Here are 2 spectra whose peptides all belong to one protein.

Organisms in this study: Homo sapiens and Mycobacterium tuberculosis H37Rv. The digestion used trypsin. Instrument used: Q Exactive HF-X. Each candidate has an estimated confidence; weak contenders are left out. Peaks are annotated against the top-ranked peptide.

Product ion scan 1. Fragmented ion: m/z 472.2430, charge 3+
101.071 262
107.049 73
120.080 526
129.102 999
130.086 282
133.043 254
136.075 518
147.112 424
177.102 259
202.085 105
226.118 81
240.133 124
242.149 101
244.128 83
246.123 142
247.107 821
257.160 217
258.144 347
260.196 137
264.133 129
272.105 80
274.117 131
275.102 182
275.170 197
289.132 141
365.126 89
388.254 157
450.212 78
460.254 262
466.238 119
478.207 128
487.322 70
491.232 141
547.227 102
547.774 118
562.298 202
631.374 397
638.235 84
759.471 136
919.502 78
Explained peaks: a1 101.071, Imm-F 120.080, y1-H2O 129.102, y1-NH3 130.086, Imm-C(cam) 133.043, Imm-Y 136.075, y1 147.112, internal GSV-H2O 226.118, internal IQ 242.149, internal GSV 244.128, y2-H2O 257.160, y2-NH3 258.144, a2 264.133, b2-H2O 274.117, b2-NH3 275.102, y2 275.170, internal C(+57.02)K 289.132, internal GFC(+57.02) 365.126, y3 388.254, y8^2 460.254, precursor-H2O^3 466.238, b4-H2O 478.207, y4 487.322, y10^2 562.298, y6 631.374, b5-H2O 638.235, y7 759.471, y8 919.502
Assignment: QYGFC(+57.02)KGSVIQK
Assignment confidence: 99%
Also possible: none

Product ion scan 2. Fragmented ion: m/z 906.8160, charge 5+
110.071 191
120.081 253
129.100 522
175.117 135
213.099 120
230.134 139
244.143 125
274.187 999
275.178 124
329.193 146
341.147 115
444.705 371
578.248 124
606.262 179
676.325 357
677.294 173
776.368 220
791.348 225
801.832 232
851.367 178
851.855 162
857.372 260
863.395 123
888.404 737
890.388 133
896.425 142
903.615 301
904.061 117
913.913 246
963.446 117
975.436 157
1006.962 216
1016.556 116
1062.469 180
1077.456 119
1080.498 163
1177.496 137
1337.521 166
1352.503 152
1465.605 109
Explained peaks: Imm-H 110.071, Imm-F 120.081, y1 175.117, y2 274.187, b3 341.147, y8^2 444.705, b5 606.262, y6 676.325, b6 677.294, b7 776.368, y7 791.348, b14^2 801.832, b15^2 851.367, y15^2 857.372, y23^3 863.395, y8 888.404, y16^2 913.913, y17^2 963.446, y9 975.436, y18^2 1006.962, y10 1062.469, b10 1077.456, y19^2 1080.498, y11 1177.496, y12 1337.521, b12 1352.503, b13 1465.605
Assignment: (-17.03)-QQTQHAVEGDC(+57.02)DIHVLKQDGQFSVLFTKC(+57.02)DSSPDSAEDVR
Assignment confidence: 99%
Also possible: none

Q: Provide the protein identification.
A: Alpha-2-HS-glycoprotein (AHSG, P12763, Bos taurus).

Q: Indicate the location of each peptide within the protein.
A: QQTQHAVEGDCDIHVLKQDGQFSVLFTKCDSSPDSAEDVR (104-143), QYGFCKGSVIQK (226-237).

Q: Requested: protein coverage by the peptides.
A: Sequence coverage: 52/359 residues, 14%.